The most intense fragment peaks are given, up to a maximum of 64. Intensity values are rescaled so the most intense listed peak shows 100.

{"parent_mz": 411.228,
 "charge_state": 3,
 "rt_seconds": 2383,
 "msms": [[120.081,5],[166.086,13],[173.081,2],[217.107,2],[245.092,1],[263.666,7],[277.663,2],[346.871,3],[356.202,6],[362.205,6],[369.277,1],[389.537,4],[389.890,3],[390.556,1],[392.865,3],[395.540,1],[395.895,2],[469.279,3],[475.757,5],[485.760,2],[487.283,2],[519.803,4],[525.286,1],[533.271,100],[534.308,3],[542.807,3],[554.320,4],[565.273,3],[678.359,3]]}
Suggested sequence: FRLHIRNEF (0.60) / FRIHLRNEF (0.35)
Leucine and isoleucine cannot be told apart here.
Identified fragments under the best match: y_1 (166.086) | y_8+++ (362.205) | imm F (120.081) | b_4 (554.320) | y_4 (565.273) | y_8++ (542.807) | y_5 (678.359) | b_7++ (469.279) | b_4++ (277.663) | b_8-NH3++ (525.286)

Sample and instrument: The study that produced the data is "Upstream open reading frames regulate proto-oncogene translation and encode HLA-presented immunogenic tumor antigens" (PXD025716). The sample was prepared from Homo sapiens. HLA class I immunoaffinity purification with pan-HLA antibody W6/32 from CD34-enriched progenitor cells; peptides separated on 25 cm PepMap nano-LC column, 90 min gradient, Orbitrap Fusion Lumos, data-dependent top-speed CID, m/z 400–650. The sample: material: CD34-enriched hematopoietic progenitor cells from mobilized blood; clinical group: benign (no hematological malignancy); extract: HLA class I peptides (W6/32 immunoaffinity); method: nano-LC-MS/MS, Orbitrap Fusion Lumos, CID, positive. Digestion enzyme: none used. Method used for fragmentation: CID.